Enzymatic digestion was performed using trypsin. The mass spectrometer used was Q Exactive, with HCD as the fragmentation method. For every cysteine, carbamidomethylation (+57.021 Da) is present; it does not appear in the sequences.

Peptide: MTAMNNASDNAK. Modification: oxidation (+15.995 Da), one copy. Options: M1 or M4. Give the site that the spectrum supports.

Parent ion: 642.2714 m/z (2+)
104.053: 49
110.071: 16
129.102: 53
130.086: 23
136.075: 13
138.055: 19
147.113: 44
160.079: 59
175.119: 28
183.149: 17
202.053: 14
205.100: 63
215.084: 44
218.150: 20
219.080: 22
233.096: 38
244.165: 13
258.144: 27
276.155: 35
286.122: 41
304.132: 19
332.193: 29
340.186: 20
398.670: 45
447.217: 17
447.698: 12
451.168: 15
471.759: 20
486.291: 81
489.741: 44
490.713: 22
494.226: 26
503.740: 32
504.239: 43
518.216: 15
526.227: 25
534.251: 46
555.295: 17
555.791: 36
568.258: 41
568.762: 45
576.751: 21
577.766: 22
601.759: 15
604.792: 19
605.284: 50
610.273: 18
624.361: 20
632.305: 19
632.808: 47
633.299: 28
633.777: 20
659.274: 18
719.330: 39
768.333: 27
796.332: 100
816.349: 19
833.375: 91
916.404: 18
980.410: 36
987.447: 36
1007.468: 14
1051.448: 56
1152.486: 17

The signal assigned to b2 at 233.096, y9 at 980.410 and y10 at 1051.448 is compatible with M4 and not with M1. Position of the modification: M4. Written out: MTAM[Oxidation]NNASDNAK.

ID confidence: secure, 99%
Peak annotations:
m/z 104.053: M immonium
m/z 129.102: y1-H2O
m/z 130.086: y1-NH3
m/z 147.113: y1
m/z 205.100: a2
m/z 215.084: b2-H2O
m/z 218.150: y2
m/z 219.080: AM[Oxidation] internal
m/z 233.096: b2
m/z 286.122: b3-H2O
m/z 304.132: b3
m/z 332.193: y3
m/z 447.217: y4
m/z 451.168: b4
m/z 490.713: y9^2
m/z 494.226: y10-CH4SO^2
m/z 526.227: y10^2
m/z 534.251: y5
m/z 576.751: y11^2
m/z 605.284: y6
m/z 610.273: parent-CH4SO^2
m/z 719.330: y7
m/z 816.349: y8-NH3
m/z 833.375: y8
m/z 980.410: y9
m/z 987.447: y10-CH4SO
m/z 1051.448: y10
m/z 1152.486: y11